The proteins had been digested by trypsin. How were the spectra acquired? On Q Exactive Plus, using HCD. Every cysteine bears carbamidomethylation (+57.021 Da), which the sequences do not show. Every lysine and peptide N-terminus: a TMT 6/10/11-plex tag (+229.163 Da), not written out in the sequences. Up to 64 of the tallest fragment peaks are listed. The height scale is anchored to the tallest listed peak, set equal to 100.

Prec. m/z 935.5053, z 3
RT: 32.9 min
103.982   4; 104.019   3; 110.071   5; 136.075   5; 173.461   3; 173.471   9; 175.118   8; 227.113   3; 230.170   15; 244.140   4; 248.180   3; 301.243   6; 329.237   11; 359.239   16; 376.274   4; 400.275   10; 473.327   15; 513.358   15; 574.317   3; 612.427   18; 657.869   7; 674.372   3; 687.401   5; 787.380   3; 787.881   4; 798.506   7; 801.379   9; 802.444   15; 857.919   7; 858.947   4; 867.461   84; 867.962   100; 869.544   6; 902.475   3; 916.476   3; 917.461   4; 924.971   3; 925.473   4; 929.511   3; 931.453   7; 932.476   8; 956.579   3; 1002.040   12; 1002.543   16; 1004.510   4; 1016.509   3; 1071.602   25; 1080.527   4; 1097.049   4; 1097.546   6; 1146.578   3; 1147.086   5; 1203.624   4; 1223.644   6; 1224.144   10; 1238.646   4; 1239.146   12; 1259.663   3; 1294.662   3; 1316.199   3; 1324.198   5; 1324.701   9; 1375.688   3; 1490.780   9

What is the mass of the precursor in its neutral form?
2803.494 Da, obtained as 3 × (m/z − 1.00728).

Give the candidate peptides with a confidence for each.
VALVWASN[+0.9840]SRPVTIYDISQDALR
P(correct): 99%
Alternatives: none in contention

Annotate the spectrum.
m/z 175.12: y1
m/z 359.24: y3
m/z 802.44: y7
m/z 917.46: y8
m/z 1080.53: y9
m/z 1294.66: y11
m/z 1490.78: y13
m/z 867.46: y15^2
m/z 924.97: y16^2
m/z 1097.05: y19^2
m/z 1146.58: y20^2
m/z 1238.65: y22^2
m/z 329.24: b1
m/z 400.28: b2
m/z 513.36: b3
m/z 612.43: b4
m/z 798.51: b5
m/z 869.54: b6
m/z 956.58: b7
m/z 1071.60: b8
m/z 657.87: b10^2
m/z 1002.04: b16^2
m/z 1223.64: b20^2
m/z 858.95: y15-NH3^2
m/z 301.24: a1
m/z 929.51: parent-H2O^3
m/z 244.14: SR internal
m/z 136.08: Imm-Y
m/z 230.17: intact tag
m/z 867.96: y15^2 isotope
m/z 925.47: y16^2 isotope
m/z 1002.54: b16^2 isotope
m/z 1097.55: y19^2 isotope
m/z 1147.09: y20^2 isotope
m/z 1224.14: b20^2 isotope
m/z 1239.15: y22^2 isotope